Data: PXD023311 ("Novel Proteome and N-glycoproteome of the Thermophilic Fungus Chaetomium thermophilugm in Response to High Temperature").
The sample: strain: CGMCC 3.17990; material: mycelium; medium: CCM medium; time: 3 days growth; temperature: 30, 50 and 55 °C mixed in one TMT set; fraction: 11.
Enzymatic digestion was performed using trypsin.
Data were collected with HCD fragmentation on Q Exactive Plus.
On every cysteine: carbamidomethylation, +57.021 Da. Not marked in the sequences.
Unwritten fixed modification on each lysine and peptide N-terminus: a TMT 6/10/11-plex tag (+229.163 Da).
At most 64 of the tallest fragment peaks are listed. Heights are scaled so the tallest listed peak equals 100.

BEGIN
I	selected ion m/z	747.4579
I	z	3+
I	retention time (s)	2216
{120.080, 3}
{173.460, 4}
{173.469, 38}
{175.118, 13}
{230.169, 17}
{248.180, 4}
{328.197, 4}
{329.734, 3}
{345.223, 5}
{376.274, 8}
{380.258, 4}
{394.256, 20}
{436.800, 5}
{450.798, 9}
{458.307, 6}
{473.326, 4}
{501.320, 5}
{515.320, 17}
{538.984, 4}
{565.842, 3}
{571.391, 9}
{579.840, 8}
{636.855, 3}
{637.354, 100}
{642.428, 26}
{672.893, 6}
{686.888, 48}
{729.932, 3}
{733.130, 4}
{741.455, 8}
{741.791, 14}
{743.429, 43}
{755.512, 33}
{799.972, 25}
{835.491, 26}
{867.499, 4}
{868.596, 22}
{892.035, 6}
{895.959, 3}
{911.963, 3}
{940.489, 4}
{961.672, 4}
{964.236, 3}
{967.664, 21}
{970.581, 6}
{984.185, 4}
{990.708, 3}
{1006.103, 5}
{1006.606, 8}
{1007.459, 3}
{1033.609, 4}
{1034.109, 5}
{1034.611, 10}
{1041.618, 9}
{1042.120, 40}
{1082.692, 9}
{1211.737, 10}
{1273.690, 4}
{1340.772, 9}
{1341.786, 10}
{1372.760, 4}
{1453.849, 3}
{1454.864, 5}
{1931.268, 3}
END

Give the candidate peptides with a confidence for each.
AKEIEEDVILALIGLR
Posterior probability: 99%

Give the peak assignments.
y1 175.118
intact tag 230.169
y3-NH3 328.197
b2^2 329.734
y3 345.223
b3^2 394.256
b4^2 450.798
y4 458.307
b5^2 515.320
y5 571.391
b6^2 579.840
b7^2 637.354
y6 642.428
b8^2 686.888
precursor-H2O^3 741.455
precursor-H2O^3 isotope 741.791
b9^2 743.429
y7 755.512
b10^2 799.972
b11^2 835.491
y8 868.596
b12^2 892.035
y9 967.664
y15^2 970.581
y10 1082.692
y11 1211.737
b7 1273.690
y12 1340.772
y12 isotope 1341.786
b8 1372.760
y13 1453.849
y13 isotope 1454.864

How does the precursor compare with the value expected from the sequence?
The error is -1.7 ppm relative to the theoretical m/z of 747.4592.

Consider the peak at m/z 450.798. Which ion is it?
The peak at m/z 450.798 is assigned to b4^2, which represents the first 4 residues (AKEI), charge 2+.

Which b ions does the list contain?
b2, b3, b4, b5, b6, b7, b8, b9, b10, b11 and b12.